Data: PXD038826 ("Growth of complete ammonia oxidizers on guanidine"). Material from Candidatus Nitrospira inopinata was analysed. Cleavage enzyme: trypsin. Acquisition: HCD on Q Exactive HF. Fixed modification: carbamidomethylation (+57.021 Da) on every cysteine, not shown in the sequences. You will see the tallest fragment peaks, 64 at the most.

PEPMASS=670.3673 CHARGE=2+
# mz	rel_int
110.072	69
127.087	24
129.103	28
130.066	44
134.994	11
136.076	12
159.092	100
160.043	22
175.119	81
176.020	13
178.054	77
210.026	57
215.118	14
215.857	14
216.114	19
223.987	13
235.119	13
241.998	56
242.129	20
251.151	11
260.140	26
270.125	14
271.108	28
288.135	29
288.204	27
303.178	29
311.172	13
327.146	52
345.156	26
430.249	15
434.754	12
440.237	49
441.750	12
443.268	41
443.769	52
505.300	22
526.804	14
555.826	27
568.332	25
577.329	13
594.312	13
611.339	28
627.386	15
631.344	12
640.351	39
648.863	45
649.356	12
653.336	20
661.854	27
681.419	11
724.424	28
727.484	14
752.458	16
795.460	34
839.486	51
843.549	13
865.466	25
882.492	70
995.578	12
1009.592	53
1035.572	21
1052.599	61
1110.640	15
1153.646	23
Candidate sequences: {"WTGLSAIK(+43.01)HQR": "probable"}
Modifications: carbamylation on K8
Calculated mass: 1338.7157 Da
Intensity explained: 46%
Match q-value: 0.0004
Species: Candidatus Nitrospira
Neutral mass: 1338.720 Da
Interpreted peaks:
m/z 175.119: y1+
m/z 303.178: y2+
m/z 440.237: y3+
m/z 611.339: y4+
m/z 724.424: y5+
m/z 795.460: y6+
m/z 882.492: y7+
m/z 441.750: y7++
m/z 995.578: y8+
m/z 1052.599: y9+
m/z 526.804: y9++
m/z 1153.646: y10+
m/z 577.329: y10++
m/z 288.135: b2+
m/z 345.156: b3+
m/z 594.312: y4-NH3+
m/z 865.466: y7-NH3+
m/z 1035.572: y9-NH3+
m/z 270.125: b2-H2O+
m/z 327.146: b3-H2O+
m/z 260.140: a2+
m/z 661.854: prec-NH3++
m/z 110.072: imm. H
m/z 159.092: imm. W